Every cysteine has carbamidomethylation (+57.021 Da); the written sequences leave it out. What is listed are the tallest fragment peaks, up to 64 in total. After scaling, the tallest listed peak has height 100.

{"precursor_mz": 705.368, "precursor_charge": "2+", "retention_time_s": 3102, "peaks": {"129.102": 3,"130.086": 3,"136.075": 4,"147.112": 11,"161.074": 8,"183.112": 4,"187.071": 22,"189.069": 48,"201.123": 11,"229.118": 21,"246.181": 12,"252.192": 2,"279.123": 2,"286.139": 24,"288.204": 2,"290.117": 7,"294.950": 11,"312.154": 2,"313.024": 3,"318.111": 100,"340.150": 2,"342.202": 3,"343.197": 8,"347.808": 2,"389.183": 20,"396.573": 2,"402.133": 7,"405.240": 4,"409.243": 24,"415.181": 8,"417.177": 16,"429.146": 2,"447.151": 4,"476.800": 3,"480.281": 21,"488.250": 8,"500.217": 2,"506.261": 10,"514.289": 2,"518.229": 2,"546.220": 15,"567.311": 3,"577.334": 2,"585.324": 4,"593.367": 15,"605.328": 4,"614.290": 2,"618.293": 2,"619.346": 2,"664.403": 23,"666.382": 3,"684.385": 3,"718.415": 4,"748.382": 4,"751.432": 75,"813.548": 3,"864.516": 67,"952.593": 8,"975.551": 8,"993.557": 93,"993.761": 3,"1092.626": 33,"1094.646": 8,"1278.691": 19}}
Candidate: MGEVEISALAYVK (99%)
Formula: C63H104N14O20S; Calculated mass: 1408.7272 Da; Share of listed intensity explained: 85%; From protein: ER membrane protein complex subunit 9 (EMC9, Q9Y3B6); Location: 1-13; Protein's organism: Homo sapiens; Precursor neutral mass: 1408.721 Da; Stretches of unproven order: none
Peak annotations:
| m/z | ion |
|---|---|
| 147.112 | y1 |
| 246.181 | y2 |
| 409.243 | y3 |
| 480.281 | y4 |
| 593.367 | y5 |
| 664.403 | y6 |
| 751.432 | y7 |
| 864.516 | y8 |
| 993.557 | y9 |
| 1092.626 | y10 |
| 1278.691 | y12 |
| 189.069 | b2 |
| 318.111 | b3 |
| 417.177 | b4 |
| 546.220 | b5 |
| 129.102 | y1-H2O |
| 130.086 | y1-NH3 |
| 975.551 | y9-H2O |
| 161.074 | a2 |
| 290.117 | a3 |
| 389.183 | a4 |
| 518.229 | a5 |
| 183.112 | IS-H2O internal |
| 187.071 | GE internal |
| 201.123 | IS internal |
| 229.118 | EV internal |
| 286.139 | GEV internal |
| 342.202 | VEI internal |
| 343.197 | SALA internal |
| 415.181 | GEVE internal |
| 136.075 | immonium Y |

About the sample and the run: The sample originates from Homo sapiens. The proteins had been digested by trypsin. Frag. method: HCD.